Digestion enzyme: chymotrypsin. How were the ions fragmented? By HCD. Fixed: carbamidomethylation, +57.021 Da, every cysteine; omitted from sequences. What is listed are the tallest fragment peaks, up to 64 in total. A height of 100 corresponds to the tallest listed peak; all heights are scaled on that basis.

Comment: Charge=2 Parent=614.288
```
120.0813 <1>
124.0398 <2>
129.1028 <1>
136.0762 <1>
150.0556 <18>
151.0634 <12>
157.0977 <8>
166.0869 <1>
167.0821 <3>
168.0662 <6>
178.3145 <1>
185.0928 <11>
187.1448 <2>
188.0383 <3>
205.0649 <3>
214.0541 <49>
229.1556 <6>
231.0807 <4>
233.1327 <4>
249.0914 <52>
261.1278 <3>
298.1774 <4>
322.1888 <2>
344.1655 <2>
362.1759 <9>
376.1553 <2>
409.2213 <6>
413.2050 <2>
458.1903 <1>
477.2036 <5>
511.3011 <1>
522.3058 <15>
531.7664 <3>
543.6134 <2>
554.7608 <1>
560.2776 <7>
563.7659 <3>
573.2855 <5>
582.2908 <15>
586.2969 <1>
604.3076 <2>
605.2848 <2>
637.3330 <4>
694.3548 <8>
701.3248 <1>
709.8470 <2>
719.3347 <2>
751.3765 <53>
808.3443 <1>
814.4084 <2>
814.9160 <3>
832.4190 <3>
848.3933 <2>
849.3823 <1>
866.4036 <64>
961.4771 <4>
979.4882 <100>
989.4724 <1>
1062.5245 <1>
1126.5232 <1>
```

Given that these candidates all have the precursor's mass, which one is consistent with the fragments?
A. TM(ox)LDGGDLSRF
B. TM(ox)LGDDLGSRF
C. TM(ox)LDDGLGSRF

A, TM(ox)LDGGDLSRF. Matches (b and y ions) = 14 for A, 10 for B and 11 for C.

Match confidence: 99%
Interpreted peaks: 979.4882 (y9) | 866.4036 (y8) | 751.3765 (y7) | 249.0914 (b2) | 522.3058 (y4) | 582.2908 (prec-CH4SO++) | 185.0928 (b2-CH4SO) | 362.1759 (b3) | 694.3548 (y6) | 409.2213 (y3) | 477.2036 (b4) | 637.3330 (y5) | 231.0807 (b2-H2O) | 961.4771 (y9-H2O) | 233.1327 (internal-M(ox)L-CO) | 298.1774 (b3-CH4SO) | 563.7659 (y10++) | 261.1278 (internal-M(ox)L) | 531.7664 (y10-CH4SO++) | 848.3933 (y8-H2O) | 413.2050 (b4-CH4SO) | 605.2848 (prec-H2O++) | 322.1888 (y2) | 376.1553 (internal-M(ox)LD) | 344.1655 (b3-H2O) | 1126.5232 (y10) | 849.3823 (y8-NH3) | 1062.5245 (y10-CH4SO) | 554.7608 (y10-H2O++) | 166.0869 (y1) | 120.0813 (immonium F)